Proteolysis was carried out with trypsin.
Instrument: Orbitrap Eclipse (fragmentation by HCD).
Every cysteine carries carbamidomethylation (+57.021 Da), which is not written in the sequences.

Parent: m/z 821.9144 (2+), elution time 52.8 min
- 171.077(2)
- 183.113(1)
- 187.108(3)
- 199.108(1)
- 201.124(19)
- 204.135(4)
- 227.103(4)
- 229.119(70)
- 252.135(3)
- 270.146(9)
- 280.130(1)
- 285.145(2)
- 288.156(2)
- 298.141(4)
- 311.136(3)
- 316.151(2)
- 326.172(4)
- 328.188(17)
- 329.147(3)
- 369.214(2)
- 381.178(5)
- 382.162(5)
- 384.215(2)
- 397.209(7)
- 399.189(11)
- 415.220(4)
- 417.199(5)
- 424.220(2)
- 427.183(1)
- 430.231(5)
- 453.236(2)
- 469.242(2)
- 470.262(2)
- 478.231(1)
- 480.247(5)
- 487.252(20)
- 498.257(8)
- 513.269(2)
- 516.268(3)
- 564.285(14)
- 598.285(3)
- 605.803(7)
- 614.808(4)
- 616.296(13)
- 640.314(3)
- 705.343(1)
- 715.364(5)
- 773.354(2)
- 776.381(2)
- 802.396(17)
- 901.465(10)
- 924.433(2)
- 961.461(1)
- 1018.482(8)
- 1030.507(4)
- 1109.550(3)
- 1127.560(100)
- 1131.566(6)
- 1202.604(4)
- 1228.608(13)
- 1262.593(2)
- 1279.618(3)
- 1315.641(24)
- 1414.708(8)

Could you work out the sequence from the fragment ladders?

With m/z 821.9144 and charge 2+, the precursor has a neutral mass of 1641.814 Da.

y ions, from the C-terminus, starting at water plus a proton (19.018):
y2 204.135: +185.117 = a gap that may be G + K (this step gives no order)
y4 430.231: +226.096 = a gap that may be E + P (this step gives no order)
y5 487.252: +57.021 = G
y6 616.296: +129.044 = E
y7 715.364: +99.068 = V
y8 802.396: +87.032 = S
y9 901.465: +99.069 = V
y10 1030.507: +129.042 = E
y11 1127.560: +97.053 = P
y12 1228.608: +101.048 = T
y13 1315.641: +87.033 = S
y14 1414.708: +99.067 = V
From the last y ion to the whole peptide (MH+): 228.11 = a gap that may be D + L/I, or E + V (this step gives no order)

In the b series, reading runs from the N-terminus and begins at a proton (1.007):
b2 229.119: +228.112 = a gap that may be D + L/I, or E + V, or M + P (this step gives no order)
b3 328.188: +99.069 = V
b4 415.220: +87.032 = S
b5 516.268: +101.048 = T

Result: <gap 228.112>VSTPEVSVEG<gap 226.096><gap 185.117>, incomplete where a mass is shown.

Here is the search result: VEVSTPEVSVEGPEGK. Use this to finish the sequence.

VE weighs 228.111, for the gap of 228.112.
PE weighs 226.095, for the gap of 226.096.
GK weighs 185.116, for the gap of 185.117.
Calculated mass 1641.810 Da; observed 1641.814 Da.

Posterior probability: 0.99
What each peak is: y2-NH3+ at 187.108, TP internal at 199.108, a2+ at 201.124, y2+ at 204.135, PE internal at 227.103, b2+ at 229.119, VST-H2O internal at 270.146, VST internal at 288.156, y3-NH3+ at 316.151, PEV internal at 326.172, b3+ at 328.188, b4-H2O+ at 397.209, b4+ at 415.220, EVST internal at 417.199, y4+ at 430.231, y5-H2O+ at 469.242, y5+ at 487.252, b5-H2O+ at 498.257, b5+ at 516.268, y11++ at 564.285, y6-H2O+ at 598.285, y12-H2O++ at 605.803, y12++ at 614.808, y6+ at 616.296, y7+ at 715.364, y8+ at 802.396, y9+ at 901.465, y10+ at 1030.507, y11-H2O+ at 1109.550, y11+ at 1127.560, y12+ at 1228.608, y13+ at 1315.641, y14+ at 1414.708
Likely also present: EAQLALGNAAADATEAK [z=2] - b3+ at 329.147, b5+ at 513.269, y7+ at 705.343, y8+ at 776.381, y10+ at 961.461, y11+ at 1018.482, y12+ at 1131.566, y13+ at 1202.604